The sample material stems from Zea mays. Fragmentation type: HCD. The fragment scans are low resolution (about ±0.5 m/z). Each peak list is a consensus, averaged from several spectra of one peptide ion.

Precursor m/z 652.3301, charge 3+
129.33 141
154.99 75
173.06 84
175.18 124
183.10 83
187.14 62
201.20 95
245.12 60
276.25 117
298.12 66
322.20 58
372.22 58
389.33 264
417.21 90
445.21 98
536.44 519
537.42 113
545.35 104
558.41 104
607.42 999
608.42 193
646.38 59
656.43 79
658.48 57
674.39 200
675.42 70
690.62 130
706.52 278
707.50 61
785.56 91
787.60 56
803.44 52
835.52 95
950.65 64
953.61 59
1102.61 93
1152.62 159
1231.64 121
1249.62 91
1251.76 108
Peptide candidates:
#1 EADFIKVSDDEVAFLTR	confident
Mods: none | Formula: C87H135N21O30 | Bonds covered: 12 of 16 | Protein: Fructokinase-2 (FRK2, Q6XZ78) | Organism: Zea mays | Order not shown by the fragments: E1-A2, D3-I5, S8-D9
Labelled peaks: 175.18: y1 +R, 276.25: y2 +T, 389.33: y3 +L, 536.44: y4 +F, 607.42: y5 +A, 706.52: y6 +V, 835.52: y7 +E, 950.65: y8 +D, 1152.62: y10 +SD, 1251.76: y11 +V, 690.62: y12++ +K, 201.20: b2 +EA, 803.44: b7, 1249.62: b11, 372.22: y3-NH3, 183.10: b2-H2O, 298.12: b3-H2O, 445.21: b4-H2O, 558.41: b5-H2O, 785.56: b7-H2O, 1102.61: b10-H2O, 1231.64: b11-H2O, 173.06: a2, 646.38: parent-H2O+++, 537.42: y4 13C, 608.42: y5 13C, 707.50: y6 13C